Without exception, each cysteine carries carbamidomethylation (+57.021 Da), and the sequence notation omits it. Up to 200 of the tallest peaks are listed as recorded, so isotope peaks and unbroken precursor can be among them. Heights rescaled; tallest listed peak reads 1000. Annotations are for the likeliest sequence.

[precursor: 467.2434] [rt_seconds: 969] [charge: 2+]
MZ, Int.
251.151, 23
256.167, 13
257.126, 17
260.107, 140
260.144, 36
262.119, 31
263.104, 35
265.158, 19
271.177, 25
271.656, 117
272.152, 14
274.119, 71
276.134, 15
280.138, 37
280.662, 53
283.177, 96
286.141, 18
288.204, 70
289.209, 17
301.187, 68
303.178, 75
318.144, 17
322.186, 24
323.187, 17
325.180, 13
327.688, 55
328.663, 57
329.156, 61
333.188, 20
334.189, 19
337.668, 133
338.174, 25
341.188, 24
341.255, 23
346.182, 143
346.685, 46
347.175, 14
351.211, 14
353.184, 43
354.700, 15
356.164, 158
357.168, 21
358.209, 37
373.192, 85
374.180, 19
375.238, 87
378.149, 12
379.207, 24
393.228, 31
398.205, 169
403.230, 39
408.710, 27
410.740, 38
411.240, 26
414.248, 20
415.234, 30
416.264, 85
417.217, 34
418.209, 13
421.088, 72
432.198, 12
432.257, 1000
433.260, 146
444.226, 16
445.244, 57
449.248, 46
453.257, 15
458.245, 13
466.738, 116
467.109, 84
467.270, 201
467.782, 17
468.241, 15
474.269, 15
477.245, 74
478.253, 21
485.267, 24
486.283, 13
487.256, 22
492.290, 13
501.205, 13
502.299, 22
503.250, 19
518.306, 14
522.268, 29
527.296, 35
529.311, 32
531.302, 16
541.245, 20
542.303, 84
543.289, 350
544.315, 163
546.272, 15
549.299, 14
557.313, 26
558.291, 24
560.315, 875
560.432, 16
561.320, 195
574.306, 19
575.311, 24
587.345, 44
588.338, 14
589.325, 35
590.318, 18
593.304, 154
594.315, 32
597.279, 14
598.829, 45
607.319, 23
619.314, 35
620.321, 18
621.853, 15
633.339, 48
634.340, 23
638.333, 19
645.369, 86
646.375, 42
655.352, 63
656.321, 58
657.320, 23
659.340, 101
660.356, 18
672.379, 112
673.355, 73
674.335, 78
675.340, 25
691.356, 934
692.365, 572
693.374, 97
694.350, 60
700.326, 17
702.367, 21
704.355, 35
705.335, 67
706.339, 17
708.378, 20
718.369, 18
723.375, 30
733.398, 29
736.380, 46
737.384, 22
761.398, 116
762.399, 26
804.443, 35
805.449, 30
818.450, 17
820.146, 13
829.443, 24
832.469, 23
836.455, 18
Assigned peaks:
ion	m/z
y2	288.204
y3	375.238
y4	432.257
y5	560.315
y5²⁺	280.662
y6	691.356
y6²⁺	346.182
y7	804.443
b3	374.180
y2-NH3	271.177
y3-NH3	358.209
y4-H2O	414.248
y4-NH3	415.234
y5-H2O	542.303
y5-NH3	543.289
y5-H2O²⁺	271.656
y5-NH3²⁺	272.152
y6-H2O	673.355
y6-NH3	674.335
y6-NH3²⁺	337.668
b3-H2O	356.164
b5-H2O	541.245
precursor-H2O²⁺	458.245
internal MQ	260.107
internal LMQ	373.192
y2 13C	289.209
y6²⁺ 13C	346.685
b3-H2O 13C	357.168
y4 13C	433.260
y5 13C	561.320
y6-NH3 13C	675.340
y6 13C	692.365
y6 13C2	693.374
y7 13C	805.449
ID: ELMQGSLR (prob. 99%)
Modifications: none
Formula: C38H68N12O13S
Precursor mass error: -2.9 ppm
Share of listed intensity explained: 56%
Backbone bonds with an ion: 6 of 7
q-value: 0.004
Stretches of unproven order: L7-R8

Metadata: The sample material stems from Myxococcus xanthus DK 1622. Experimental condition: strain: DK1622 background; material: cells. enzyme=trypsin. For these measurements the instrument was Orbitrap Exploris 480 and fragmentation was done by HCD.